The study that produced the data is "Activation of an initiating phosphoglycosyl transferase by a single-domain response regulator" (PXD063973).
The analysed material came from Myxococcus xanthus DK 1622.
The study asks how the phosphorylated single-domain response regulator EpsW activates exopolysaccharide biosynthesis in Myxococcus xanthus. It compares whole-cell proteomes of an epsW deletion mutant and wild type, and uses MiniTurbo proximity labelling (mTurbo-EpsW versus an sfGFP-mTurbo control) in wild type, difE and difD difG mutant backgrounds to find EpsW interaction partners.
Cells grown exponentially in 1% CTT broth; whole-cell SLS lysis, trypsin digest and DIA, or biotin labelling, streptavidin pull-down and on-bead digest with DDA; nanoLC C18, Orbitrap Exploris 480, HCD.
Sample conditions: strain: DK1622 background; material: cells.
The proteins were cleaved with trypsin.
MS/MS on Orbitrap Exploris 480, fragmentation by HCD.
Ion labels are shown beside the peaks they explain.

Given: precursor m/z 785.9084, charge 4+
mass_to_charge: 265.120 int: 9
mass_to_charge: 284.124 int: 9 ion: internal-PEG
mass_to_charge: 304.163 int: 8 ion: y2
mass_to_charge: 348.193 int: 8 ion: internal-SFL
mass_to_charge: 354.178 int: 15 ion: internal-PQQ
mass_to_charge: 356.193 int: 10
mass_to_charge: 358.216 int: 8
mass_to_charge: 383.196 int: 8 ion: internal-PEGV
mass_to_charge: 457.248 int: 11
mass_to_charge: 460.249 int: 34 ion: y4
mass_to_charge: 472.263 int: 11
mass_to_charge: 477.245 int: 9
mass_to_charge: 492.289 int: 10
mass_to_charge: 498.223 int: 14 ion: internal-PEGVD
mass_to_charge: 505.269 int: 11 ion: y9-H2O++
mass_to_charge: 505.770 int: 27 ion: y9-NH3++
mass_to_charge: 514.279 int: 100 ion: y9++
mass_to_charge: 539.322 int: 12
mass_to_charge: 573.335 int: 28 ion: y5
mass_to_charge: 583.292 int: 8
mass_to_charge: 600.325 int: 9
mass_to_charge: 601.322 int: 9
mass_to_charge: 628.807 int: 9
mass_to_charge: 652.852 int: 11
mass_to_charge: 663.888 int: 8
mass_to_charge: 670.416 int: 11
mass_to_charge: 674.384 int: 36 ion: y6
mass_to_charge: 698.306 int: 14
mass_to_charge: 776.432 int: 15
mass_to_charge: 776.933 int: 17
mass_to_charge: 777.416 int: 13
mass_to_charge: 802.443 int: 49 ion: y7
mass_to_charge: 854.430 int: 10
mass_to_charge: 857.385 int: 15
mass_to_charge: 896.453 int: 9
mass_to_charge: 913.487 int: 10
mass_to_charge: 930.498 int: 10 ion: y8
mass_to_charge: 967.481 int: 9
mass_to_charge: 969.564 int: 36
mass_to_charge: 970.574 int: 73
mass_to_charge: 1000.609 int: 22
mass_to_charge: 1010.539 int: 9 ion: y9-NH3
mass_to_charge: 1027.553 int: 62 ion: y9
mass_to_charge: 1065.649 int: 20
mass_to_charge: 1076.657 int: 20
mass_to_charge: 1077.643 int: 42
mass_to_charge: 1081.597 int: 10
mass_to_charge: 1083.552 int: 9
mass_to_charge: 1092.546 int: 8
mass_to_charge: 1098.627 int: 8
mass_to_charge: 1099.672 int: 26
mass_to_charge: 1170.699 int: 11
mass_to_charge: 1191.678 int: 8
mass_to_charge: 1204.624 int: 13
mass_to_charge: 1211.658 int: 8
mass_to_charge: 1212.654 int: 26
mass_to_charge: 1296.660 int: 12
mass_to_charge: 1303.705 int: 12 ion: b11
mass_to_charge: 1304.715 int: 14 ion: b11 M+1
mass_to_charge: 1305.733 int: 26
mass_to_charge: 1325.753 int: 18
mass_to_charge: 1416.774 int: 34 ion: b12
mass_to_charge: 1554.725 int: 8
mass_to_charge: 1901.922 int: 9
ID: LVSFLEETVERLPEGVDAEPQQTIGVER
Certainty: 90%
Mods: none
Calculated mass: 3139.6037 Da
Matched intensity: 42%
Source protein: ATP-dependent Clp protease, ATP-binding subunit ClpA (clpA, Q1CZL2)
Location: 62-89
Observed mass: 3139.604 Da
Likely co-fragmented peptide: MILNQPLEILEQK, 2+, precursor 784.94. Ions: 358.216 (b3), 472.263 (b4), 969.564 (y8), 1211.658 (y10)